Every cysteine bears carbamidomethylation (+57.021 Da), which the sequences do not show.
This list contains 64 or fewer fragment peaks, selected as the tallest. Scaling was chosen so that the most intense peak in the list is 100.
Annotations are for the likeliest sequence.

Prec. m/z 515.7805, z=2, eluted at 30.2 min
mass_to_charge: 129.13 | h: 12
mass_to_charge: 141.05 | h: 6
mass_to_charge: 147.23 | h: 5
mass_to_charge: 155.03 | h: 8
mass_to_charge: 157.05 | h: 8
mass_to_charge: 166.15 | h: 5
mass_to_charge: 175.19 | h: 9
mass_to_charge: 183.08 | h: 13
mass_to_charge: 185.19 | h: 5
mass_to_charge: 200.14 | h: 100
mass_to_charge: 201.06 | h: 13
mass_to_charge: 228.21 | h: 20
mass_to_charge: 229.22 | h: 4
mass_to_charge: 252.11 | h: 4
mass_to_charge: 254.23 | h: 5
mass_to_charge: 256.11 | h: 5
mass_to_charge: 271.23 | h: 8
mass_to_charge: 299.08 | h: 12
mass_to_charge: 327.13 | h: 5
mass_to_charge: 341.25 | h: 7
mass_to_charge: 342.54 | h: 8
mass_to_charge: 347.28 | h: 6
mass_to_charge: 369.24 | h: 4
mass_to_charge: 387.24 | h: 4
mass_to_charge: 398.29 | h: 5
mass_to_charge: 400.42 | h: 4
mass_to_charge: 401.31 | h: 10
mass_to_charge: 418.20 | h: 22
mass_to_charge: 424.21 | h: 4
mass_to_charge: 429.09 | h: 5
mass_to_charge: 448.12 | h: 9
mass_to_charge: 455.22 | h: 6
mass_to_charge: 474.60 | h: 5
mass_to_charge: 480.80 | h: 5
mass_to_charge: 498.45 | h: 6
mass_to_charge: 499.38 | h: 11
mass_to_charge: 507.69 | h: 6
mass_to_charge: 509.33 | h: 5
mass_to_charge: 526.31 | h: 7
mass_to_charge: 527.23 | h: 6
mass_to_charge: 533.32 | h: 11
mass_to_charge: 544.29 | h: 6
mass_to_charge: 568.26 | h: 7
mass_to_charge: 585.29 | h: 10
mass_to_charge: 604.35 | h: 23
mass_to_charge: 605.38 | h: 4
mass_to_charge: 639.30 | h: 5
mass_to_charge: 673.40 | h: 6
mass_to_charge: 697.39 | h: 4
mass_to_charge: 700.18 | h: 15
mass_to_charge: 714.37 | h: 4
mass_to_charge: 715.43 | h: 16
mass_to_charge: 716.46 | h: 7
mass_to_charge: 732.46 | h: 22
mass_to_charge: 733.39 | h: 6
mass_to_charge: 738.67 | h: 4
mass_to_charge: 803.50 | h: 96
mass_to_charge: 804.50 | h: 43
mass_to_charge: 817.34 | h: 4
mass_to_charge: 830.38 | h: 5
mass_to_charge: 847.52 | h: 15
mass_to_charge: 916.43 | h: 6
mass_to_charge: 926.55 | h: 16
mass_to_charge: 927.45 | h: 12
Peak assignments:
ion	m/z
y1	147.23
y3	347.28
y4	418.20
y5	533.32
y6	604.35
y7	732.46
y8	803.50
y9	916.43
b2	228.21
b3	299.08
b5	498.45
y1-H2O	129.13
y4-NH3	401.31
y7-H2O	714.37
y7-NH3	715.43
a2	200.14
a3	271.23
a6	585.29
y6 isotope	605.38
y7-NH3 isotope	716.46
y7 isotope	733.39
y8 isotope	804.50
Shortlist:
1. NIAQADASIK, 0.99
Modifications: none
Formula: C43H75N13O16
Matched intensity: 61%
Cleavages seen: 8 of 9
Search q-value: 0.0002
Precursor neutral mass: 1029.546 Da
Stretches of unproven order: S8-I9

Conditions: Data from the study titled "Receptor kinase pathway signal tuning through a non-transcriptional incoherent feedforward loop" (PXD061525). The sample was sourced from Arabidopsis thaliana. Sample conditions: treatment: CLE45 peptide; material: roots; dose: 20 nM; time: 3 h treatment; extract: anti-GFP immunoprecipitate, gel lane 15-250 kDa. Peptides were produced with trypsin as the protease. Analysis was carried out on Orbitrap Fusion. Expect fragment mass errors of up to 0.5 m/z.